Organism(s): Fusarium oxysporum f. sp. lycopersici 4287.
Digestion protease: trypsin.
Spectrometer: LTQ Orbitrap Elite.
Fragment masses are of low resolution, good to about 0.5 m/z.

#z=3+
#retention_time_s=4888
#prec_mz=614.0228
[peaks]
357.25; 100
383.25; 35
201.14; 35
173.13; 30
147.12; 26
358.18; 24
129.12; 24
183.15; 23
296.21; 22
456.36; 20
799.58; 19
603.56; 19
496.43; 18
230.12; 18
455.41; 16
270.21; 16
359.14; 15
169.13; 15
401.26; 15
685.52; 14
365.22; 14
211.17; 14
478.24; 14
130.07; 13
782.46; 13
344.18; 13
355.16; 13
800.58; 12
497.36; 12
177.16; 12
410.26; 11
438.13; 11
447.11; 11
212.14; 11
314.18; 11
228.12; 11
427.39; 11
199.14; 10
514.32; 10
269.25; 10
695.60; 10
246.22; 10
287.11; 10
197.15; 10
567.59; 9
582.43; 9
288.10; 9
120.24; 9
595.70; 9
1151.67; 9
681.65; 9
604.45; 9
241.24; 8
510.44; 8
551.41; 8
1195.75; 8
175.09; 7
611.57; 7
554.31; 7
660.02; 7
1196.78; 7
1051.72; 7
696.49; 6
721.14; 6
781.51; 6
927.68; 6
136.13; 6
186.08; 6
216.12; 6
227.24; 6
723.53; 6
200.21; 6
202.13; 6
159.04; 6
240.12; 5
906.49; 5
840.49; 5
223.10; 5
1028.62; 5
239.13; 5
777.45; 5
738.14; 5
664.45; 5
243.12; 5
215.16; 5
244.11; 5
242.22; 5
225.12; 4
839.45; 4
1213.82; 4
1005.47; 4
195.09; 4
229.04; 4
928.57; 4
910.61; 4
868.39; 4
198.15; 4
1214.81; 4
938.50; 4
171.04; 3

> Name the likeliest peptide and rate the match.
ISISLIGGATQNTQVPIK 0.99

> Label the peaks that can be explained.
y1-H2O at 129.12, y1 at 147.12, a2 at 173.13, b2-H2O at 183.15, b2 at 201.14, b3-H2O at 296.21, b3 at 314.18, y3 at 357.25, y3 isotope at 358.18, b4-H2O at 383.25, b4 at 401.26, y4 at 456.36, b5-H2O at 496.43, b5 at 514.32, y6 at 685.52, b8-H2O at 723.53, y7-H2O at 781.51, y7 at 799.58, y7 isotope at 800.58, y8-NH3 at 910.61, y8 at 927.68, y8 isotope at 928.57, y9 at 1028.62, y12 at 1213.82, y12 isotope at 1214.81